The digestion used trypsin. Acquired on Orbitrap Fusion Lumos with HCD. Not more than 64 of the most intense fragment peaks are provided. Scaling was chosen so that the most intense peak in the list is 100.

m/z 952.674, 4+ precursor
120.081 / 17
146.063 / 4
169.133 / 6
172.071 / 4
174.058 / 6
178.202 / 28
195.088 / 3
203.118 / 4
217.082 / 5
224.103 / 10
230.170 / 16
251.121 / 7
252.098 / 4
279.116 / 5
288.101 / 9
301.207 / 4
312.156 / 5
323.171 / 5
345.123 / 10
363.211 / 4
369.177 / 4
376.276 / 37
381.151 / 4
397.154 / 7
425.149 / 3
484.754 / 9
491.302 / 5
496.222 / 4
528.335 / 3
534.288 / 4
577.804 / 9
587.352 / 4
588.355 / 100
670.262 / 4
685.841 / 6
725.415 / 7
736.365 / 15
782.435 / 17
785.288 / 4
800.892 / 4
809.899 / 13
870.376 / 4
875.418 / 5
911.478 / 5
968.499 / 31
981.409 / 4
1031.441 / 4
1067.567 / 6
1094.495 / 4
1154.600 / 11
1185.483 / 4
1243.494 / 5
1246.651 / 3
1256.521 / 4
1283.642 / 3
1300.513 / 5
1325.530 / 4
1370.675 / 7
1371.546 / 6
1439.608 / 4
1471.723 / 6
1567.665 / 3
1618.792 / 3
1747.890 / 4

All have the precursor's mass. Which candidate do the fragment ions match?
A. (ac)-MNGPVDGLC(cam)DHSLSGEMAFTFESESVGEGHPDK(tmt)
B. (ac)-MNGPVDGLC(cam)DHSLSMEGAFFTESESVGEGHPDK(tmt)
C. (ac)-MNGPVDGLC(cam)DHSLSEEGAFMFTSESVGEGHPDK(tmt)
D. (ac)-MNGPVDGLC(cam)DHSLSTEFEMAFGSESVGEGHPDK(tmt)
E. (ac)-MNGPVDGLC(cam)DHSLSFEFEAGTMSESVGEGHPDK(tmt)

C. Totals of matched b and y ions: 20 for A, 21 for B, 25 for C, 20 for D and 20 for E.

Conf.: very high
Marked peaks: 376.276 is y1; 491.302 is y2; 588.355 is y3; 725.415 is y4; 363.211 is y4(2+); 782.435 is y5; 911.478 is y6; 968.499 is y7; 484.754 is y7(2+); 1067.567 is y8; 534.288 is y8(2+); 1154.600 is y9; 577.804 is y9(2+); 1283.642 is y10; 1370.675 is y11; 685.841 is y11(2+); 1471.723 is y12; 736.365 is y12(2+); 1618.792 is y13; 809.899 is y13(2+); 875.418 is y14(2+); 174.058 is b1; 288.101 is b2; 345.123 is b3; 1325.530 is b12; 800.892 is y13-H2O(2+); 425.149 is b4-NH3; 146.063 is a1; 172.071 is internal NG; 195.088 is internal GH; 217.082 is internal SE; 251.121 is internal FM-CO; 279.116 is internal FM; 312.156 is internal PVD; 369.177 is internal GPVD; 381.151 is internal GEGH; 120.081 is immonium F; 230.170 is cleaved tag